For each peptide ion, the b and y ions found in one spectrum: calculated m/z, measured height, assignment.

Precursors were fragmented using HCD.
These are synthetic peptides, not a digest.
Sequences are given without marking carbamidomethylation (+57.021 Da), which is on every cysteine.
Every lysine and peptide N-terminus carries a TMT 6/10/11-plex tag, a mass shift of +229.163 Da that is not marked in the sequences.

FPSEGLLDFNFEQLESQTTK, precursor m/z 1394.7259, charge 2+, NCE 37
(377.239,100) [b1+]
(793.462,47) [y5+]
(376.276,45) [y1+]
(578.371,38) [y3+]
(1088.583,35) [b8+]
(477.323,33) [y2+]
(860.472,30) [b6+]
(690.366,25) [b4+]
(922.504,25) [y6+]
(747.387,24) [b5+]
(1035.588,18) [y7+]
(706.430,17) [y4+]
(561.323,13) [b3+]
(973.556,13) [b7+]
(1163.647,10) [y8+]
(474.291,6) [b2+]
(1292.690,6) [y9+]
(1349.694,6) [b10+]
(1235.651,5) [b9+]
(1439.758,5) [y10+]
(1553.801,4) [y11+]
(1700.869,4) [y12+]
(1625.805,3) [b12+]
(1206.610,2) [y19++]
(1496.762,2) [b11+]
(1753.864,2) [b13+]

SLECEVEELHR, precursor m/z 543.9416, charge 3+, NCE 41
(559.329,100) [b3+]
(175.119,69) [y1+]
(430.286,61) [b2+]
(683.347,53) [y5+]
(317.202,42) [b1+]
(719.360,36) [b4+]
(848.402,34) [b5+]
(554.305,29) [y4+]
(425.262,28) [y3+]
(312.178,20) [y2+]
(782.416,18) [y6+]
(911.458,7) [y7+]
(156.593,4) [y2++]
(947.471,4) [b6+]

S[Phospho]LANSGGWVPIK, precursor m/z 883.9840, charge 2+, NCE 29
(586.413,100) [y3+]
(376.276,30) [y1+]
(685.481,12) [y4+]
(397.169,11) [b1+]
(1181.555,10) [b9+]
(581.290,8) [b3+]
(695.333,6) [b4+]
(985.603,4) [y7+]
(1072.635,4) [y8+]
(1082.487,4) [b8+]
(489.360,3) [y2+]
(928.582,3) [y6+]
(1186.678,3) [y9+]
(1257.715,3) [y10+]
(510.253,2) [b2+]
(782.365,2) [b5+]
(871.560,2) [y5+]
(896.408,2) [b7+]
(1370.799,2) [y11+]

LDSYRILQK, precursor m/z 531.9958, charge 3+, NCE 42
(376.276,100) [y1+]
(458.281,81) [b2+]
(504.334,81) [y2+]
(568.853,68) [y7++]
(617.418,62) [y3+]
(545.313,52) [b3+]
(432.742,29) [b5++]
(730.502,28) [y4+]
(343.254,22) [b1+]
(708.377,20) [b4+]
(626.367,13) [y8++]
(443.805,12) [y5++]
(525.337,7) [y6++]
(609.856,7) [b8++]

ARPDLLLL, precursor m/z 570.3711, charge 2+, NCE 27
(504.824,100) [b7++]
(335.198,61) [b4++]
(448.282,29) [b6++]
(245.186,15) [y2+]
(391.740,6) [b5++]
(895.556,5) [b6+]
(132.102,4) [y1+]
(457.308,2) [b2+]
(1008.640,2) [b7+]
(669.388,1) [b4+]

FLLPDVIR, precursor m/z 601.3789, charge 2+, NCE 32
(387.271,100) [y3+]
(815.486,73) [b5+]
(603.407,56) [b3+]
(175.119,49) [y1+]
(914.555,27) [b6+]
(490.323,26) [b2+]
(377.239,25) [b1+]
(599.351,22) [y5+]
(825.519,20) [y7+]
(712.435,14) [y6+]
(1027.639,13) [b7+]
(288.203,3) [y2+]
(502.298,1) [y4+]

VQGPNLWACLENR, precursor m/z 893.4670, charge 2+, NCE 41
(329.239,100) [b1+]
(457.297,71) [b2+]
(725.414,67) [b5+]
(289.162,64) [y2+]
(838.498,57) [b6+]
(175.119,51) [y1+]
(514.319,30) [b3+]
(762.356,23) [y6+]
(1329.637,21) [y11+]
(948.436,20) [y7+]
(691.319,14) [y5+]
(1272.615,13) [y10+]
(1457.695,13) [y12+]
(1024.578,12) [b7+]
(531.289,11) [y4+]
(1061.520,10) [y8+]
(1095.615,10) [b8+]
(418.204,8) [y3+]
(1175.563,4) [y9+]

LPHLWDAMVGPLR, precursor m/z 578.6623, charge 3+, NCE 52
(343.254,100) [b1+]
(440.307,26) [b2+]
(577.366,19) [b3+]
(175.119,14) [y1+]
(289.187,11) [b3++]
(743.423,8) [y7+]
(442.277,7) [y4+]
(541.346,5) [y5+]
(271.176,4) [y5++]
(496.282,4) [b6++]
(858.450,4) [y8+]
(672.386,3) [y6+]
(385.256,2) [y3+]
(345.729,1) [b4++]
(690.450,1) [b4+]
(1044.530,1) [y9+]

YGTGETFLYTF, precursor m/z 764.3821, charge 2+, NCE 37
(985.483,100) [b7+]
(838.414,96) [b6+]
(737.367,48) [b5+]
(1098.567,42) [b8+]
(267.134,28) [y2+]
(166.086,22) [y1+]
(551.303,12) [b3+]
(608.324,11) [b4+]
(393.234,8) [b1+]
(450.255,6) [b2+]
(1261.630,3) [b9+]